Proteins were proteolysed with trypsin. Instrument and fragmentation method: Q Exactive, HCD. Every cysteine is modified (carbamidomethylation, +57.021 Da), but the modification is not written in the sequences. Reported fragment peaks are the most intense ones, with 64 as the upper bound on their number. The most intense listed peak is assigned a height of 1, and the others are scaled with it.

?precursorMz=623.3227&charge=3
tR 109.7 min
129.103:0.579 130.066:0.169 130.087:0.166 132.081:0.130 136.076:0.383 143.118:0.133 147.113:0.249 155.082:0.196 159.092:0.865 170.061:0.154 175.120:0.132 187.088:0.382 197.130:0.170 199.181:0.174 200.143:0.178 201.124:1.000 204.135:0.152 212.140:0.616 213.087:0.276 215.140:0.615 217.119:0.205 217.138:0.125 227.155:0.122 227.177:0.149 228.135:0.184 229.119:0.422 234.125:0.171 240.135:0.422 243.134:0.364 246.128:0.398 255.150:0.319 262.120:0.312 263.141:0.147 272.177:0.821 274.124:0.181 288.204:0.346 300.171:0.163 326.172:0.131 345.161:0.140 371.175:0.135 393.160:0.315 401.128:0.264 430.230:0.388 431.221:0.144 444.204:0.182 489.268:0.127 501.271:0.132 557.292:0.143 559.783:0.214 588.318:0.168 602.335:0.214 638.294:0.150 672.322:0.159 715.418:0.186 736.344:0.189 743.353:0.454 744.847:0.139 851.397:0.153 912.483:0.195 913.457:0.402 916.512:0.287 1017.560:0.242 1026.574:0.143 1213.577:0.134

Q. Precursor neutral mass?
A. In daltons, 1866.946, from (m/z − 1.00728) × 3.

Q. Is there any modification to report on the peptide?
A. The answer is no.

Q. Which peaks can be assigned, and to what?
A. y1-H2O = 129.103; y1-NH3 = 130.087; y1 = 147.113; immonium W = 159.092; a2 = 272.177; b2 = 300.171; y3 = 444.204; y4 = 557.292; y5 = 672.322; y6 = 743.353; y8 = 913.457; y11 = 1213.577

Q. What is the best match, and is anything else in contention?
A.
1) WIEILNGEGIADICHK	99%

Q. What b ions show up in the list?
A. b2.